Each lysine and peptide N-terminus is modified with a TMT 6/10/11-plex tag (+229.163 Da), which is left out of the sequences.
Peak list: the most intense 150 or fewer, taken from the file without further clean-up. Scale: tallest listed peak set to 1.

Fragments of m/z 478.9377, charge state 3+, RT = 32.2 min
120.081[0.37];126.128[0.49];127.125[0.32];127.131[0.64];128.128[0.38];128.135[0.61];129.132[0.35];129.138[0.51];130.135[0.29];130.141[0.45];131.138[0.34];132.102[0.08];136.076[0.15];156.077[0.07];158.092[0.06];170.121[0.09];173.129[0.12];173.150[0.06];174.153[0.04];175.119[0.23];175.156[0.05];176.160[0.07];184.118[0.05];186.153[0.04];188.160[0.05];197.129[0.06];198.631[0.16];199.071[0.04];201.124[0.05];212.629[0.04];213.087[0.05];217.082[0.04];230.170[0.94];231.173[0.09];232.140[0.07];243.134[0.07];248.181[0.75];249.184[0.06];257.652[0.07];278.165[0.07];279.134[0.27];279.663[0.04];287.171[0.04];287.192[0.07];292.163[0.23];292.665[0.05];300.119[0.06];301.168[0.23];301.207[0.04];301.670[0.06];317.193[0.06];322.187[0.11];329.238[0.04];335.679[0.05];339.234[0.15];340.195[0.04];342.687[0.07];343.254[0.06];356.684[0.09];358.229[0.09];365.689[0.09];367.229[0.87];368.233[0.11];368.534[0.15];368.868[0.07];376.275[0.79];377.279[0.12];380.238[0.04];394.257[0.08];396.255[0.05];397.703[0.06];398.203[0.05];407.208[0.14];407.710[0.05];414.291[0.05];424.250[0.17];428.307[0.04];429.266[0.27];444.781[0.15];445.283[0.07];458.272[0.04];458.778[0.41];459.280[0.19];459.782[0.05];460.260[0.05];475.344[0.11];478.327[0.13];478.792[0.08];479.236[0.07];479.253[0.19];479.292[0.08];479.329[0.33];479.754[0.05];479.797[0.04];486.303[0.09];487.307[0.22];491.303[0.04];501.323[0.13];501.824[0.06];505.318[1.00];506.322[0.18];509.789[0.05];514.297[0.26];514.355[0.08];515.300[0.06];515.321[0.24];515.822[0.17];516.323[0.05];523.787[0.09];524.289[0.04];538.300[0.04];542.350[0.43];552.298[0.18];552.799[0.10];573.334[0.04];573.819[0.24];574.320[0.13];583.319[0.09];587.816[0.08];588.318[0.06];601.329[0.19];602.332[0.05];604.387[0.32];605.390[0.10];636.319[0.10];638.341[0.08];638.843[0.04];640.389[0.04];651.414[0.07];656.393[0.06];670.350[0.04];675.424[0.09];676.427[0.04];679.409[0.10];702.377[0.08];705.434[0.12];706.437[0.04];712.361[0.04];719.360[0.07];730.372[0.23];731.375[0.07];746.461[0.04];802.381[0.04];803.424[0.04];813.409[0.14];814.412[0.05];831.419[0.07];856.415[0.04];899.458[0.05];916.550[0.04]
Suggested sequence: HFSETVEK
Estimated confidence: very high
Modified residues: only the fixed ones | Error: -0.5 ppm | Share of listed intensity explained: 57% | Cleavages seen: 7 of 7 | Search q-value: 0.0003 | Organism: Drosophila melanogaster | Observed mass: 1433.791 Da
Ions assigned:
120.081 F immonium
126.128 tag reporter
127.125 tag reporter
127.131 tag reporter
128.128 tag reporter
128.135 tag reporter
129.132 tag reporter
129.138 tag reporter
130.135 tag reporter
130.141 tag reporter
131.138 tag reporter
173.129 internal TV-CO
184.118 b(1)++
199.071 internal SE-H2O
201.124 internal TV
217.082 internal SE
230.170 intact tag
231.173 intact tag iso1
257.652 b(2)++
292.163 b(3)-H2O++
292.665 b(3)-H2O++ iso1
301.168 b(3)++
301.670 b(3)++ iso1
339.234 a(1)
356.684 b(4)-H2O++
365.689 b(4)++
367.229 b(1)
368.233 b(1) iso1
376.275 y(1)
377.279 y(1) iso1
407.208 b(5)-H2O++
407.710 b(5)-H2O++ iso1
486.303 a(2)
487.307 y(2)-H2O
505.318 y(2)
506.322 y(2) iso1
514.297 b(2)
515.300 b(2) iso1
573.334 a(3)
583.319 b(3)-H2O
601.329 b(3)
602.332 b(3) iso1
604.387 y(3)
605.390 y(3) iso1
702.377 a(4)
705.434 y(4)
706.437 y(4) iso1
712.361 b(4)-H2O
730.372 b(4)
731.375 b(4) iso1
803.424 a(5)
813.409 b(5)-H2O
814.412 b(5)-H2O iso1
831.419 b(5)

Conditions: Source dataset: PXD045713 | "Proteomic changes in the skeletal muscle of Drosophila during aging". The sample analysed here came from Drosophila melanogaster. The study asks how the skeletal muscle proteome of Drosophila changes with age, as part of work on the ubiquitin-conjugating enzyme UBE2D/eff in proteostasis. Thoraces from young (1-week) and old (8-week) male w1118 flies (5 biological replicates each) were TMT-labelled, pooled and fractionated, so every run holds all samples. Conditions of this sample: run type: fraction series; strain: w1118; material: thorax (skeletal muscle), male; mixed conditions: age 1 week and 8 weeks; fraction: 14. The protease used was trypsin. Setup: Orbitrap Fusion, HCD.